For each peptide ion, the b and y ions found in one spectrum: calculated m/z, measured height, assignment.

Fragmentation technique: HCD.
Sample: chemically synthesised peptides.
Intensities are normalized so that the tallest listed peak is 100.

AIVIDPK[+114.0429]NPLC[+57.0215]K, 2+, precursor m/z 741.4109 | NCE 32
970.514=100 = y7
185.128=64 = b2
485.761=58 = y7++
284.197=50 = b3
1085.541=48 = y8
517.280=39 = y4
1198.625=24 = y9
631.323=21 = y5
307.143=16 = y2
543.274=11 = y8++
1297.693=10 = y10
873.461=6 = y6
147.113=5 = y1
397.281=3 = b4
512.308=3 = b5
599.816=3 = y9++
649.350=3 = y10++
420.228=2 = y3

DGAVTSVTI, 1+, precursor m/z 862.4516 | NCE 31
244.093=100 = b3
343.161=64 = b4
444.209=48 = b5
233.150=42 = y2
531.241=27 = b6
173.056=11 = b2
630.309=8 = b7
520.298=6 = y5
731.357=5 = b8

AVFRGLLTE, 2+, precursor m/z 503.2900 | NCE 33
757.472=100 = b7
249.108=72 = y2
148.060=64 = y1
644.388=57 = b6
835.467=57 = y7
858.520=24 = b8
171.113=12 = b2
474.282=12 = b4
688.399=11 = y6
531.304=6 = b5
429.763=3 = b8++
475.276=3 = y4
934.536=3 = y8
362.192=2 = y3
532.298=1 = y5

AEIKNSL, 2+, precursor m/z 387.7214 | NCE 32
201.087=100 = b2
461.272=88 = y4
574.356=71 = y5
132.102=55 = y1
219.134=29 = y2
333.177=29 = y3
643.341=12 = b6

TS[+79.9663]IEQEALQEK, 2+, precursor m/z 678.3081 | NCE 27
974.479=100 = y8
845.436=73 = y7
717.378=61 = y6
588.335=46 = y5
404.214=30 = y3
276.155=27 = y2
517.298=27 = y4
147.113=13 = y1
269.053=12 = b2
1087.563=12 = y9
423.222=3 = y7++
511.180=3 = b4
487.743=2 = y8++
544.285=2 = y9++

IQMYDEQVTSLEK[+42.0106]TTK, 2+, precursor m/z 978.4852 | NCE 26
242.150=100 = b2
949.520=95 = y8
1048.589=52 = y9
1714.820=51 = y14
1420.717=46 = y12
1583.780=45 = y13
848.472=42 = y7
1176.647=36 = y10
373.190=34 = b3
1305.690=26 = y11
519.314=22 = y4
648.356=22 = y5
349.208=16 = y3
1007.450=16 = b8
761.440=14 = y6
921.943=9 = y15++
857.914=8 = y14++
908.382=8 = b7
651.281=7 = b5
780.323=7 = b6
147.113=6 = y1
248.160=6 = y2
475.264=3 = y8++
1108.498=2 = b9

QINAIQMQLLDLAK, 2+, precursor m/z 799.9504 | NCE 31
1059.587=100 = y9
931.528=66 = y8
1357.751=62 = y12
1172.671=48 = y10
242.150=47 = b2
427.230=43 = b4
147.113=36 = y1
446.261=34 = y4
559.345=25 = y5
1243.708=25 = y11
356.193=23 = b3
218.150=22 = y2
672.429=21 = y6
331.234=18 = y3
540.314=10 = b5
530.297=5 = y9++
668.373=5 = b6

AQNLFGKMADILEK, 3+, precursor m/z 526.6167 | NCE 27
689.874=100 = y12++
200.103=25 = b2
576.310=25 = y10++
632.852=13 = y11++
502.776=9 = y9++
688.388=9 = y6
819.428=9 = y7
753.903=8 = y13++
314.146=7 = b3
502.324=7 = y4
617.350=6 = y5
1004.544=6 = y9
147.113=4 = y1
276.155=4 = y2
389.239=4 = y3
1151.613=4 = y10
427.230=3 = b4
410.218=2 = y7++
474.265=2 = y8++
574.298=1 = b5

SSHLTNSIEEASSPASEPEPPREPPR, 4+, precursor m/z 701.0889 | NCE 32
729.870=100 = y13++
816.902=34 = y15++
537.788=23 = y9++
773.386=23 = y14++
681.344=18 = y12++
369.224=17 = y3
645.826=17 = y11++
424.741=16 = y7++
486.916=13 = y13+++
727.337=13 = b7
852.421=12 = y16++
969.464=12 = b9
981.464=10 = y18++
840.421=9 = b8
916.942=8 = y17++
848.474=7 = y7
312.130=6 = b3
549.757=6 = b10++
1098.506=6 = b10
692.340=5 = y19+++
175.119=4 = y1
485.235=4 = b9++
526.262=4 = b5
640.305=4 = b6
585.275=3 = b11++
602.309=3 = y10++
1169.543=3 = b11
272.172=2 = y2
420.714=2 = b8++
515.927=2 = y14+++
1256.575=2 = b12
364.172=1 = b7++
628.791=1 = b12++

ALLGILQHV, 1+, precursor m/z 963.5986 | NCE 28
255.145=100 = y2
846.520=88 = b8
468.318=79 = b5
496.288=70 = y4
355.234=59 = b4
383.204=47 = y3
581.402=44 = b6
709.461=43 = b7
666.393=39 = y6
779.477=34 = y7
609.372=10 = y5
298.213=6 = b3
185.128=5 = b2
892.561=5 = y8

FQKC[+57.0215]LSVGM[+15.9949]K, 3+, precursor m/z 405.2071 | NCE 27
351.170=100 = y3
537.270=75 = y5
450.238=61 = y4
469.744=47 = y8++
325.681=36 = y6++
564.260=36 = b4
276.134=27 = b2
147.113=16 = y1
810.385=16 = y7
650.354=14 = y6
294.148=11 = y2
282.634=10 = b4++
533.773=10 = y9++
382.692=8 = b6++
225.623=7 = y4++
269.139=7 = y5++
677.344=6 = b5
764.376=6 = b6
404.229=5 = b3
405.696=4 = y7++
460.737=4 = b8++
339.176=2 = b5++
432.226=2 = b7++